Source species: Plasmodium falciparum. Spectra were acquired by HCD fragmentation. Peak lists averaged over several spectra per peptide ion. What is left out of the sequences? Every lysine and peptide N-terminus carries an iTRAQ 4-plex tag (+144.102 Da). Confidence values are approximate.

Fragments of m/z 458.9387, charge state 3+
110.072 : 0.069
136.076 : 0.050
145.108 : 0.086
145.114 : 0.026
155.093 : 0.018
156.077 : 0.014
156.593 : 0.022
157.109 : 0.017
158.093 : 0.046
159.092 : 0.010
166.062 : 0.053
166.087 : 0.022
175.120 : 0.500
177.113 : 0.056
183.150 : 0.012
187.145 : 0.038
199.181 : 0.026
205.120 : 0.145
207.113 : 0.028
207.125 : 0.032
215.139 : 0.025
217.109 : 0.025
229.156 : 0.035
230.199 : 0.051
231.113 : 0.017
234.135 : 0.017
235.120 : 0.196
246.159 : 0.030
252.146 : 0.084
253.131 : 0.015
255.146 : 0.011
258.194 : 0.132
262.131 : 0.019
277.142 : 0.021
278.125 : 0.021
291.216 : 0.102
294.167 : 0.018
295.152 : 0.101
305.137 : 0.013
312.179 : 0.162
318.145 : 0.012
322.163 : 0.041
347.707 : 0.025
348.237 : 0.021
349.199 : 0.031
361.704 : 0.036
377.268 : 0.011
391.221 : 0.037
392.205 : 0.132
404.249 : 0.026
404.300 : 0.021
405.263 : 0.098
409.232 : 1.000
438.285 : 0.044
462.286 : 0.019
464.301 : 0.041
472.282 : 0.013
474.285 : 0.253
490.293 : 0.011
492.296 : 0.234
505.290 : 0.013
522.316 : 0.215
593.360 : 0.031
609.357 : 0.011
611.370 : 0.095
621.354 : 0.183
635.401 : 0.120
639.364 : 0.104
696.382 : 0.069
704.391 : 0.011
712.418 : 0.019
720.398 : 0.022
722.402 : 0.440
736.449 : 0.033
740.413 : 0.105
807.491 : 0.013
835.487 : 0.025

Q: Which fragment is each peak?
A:
y1 +R 175.120
y2 +H 312.179
y2(2+) 156.593
y3 +P 409.232
y3(2+) 205.120
y4 +L 522.316
y5 +L 635.401
y6 +T 736.449
b1 +L 258.194
b2 +F 405.263
b3 +S 492.296
b4 +F 639.364
b5 +T 740.413
y1-H2O 157.109
y1-NH3 158.093
y2-H2O 294.167
y2-NH3 295.152
y3-H2O 391.221
y3-NH3 392.205
y4-NH3 505.290
b3-H2O 474.285
b4-H2O 621.354
b5-H2O 722.402
b6-H2O 835.487
a1 230.199
a2 377.268
a3 464.301
a4 611.370
a5 712.418
internal TL-CO 187.145
internal PH-CO 207.125
internal TL 215.139
internal PH 235.120
imm(H) 110.072
intact tag 145.108

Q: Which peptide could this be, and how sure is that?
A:
- LFSFTLLPHR [99%]

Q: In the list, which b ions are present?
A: b1, b2, b3, b4 and b5.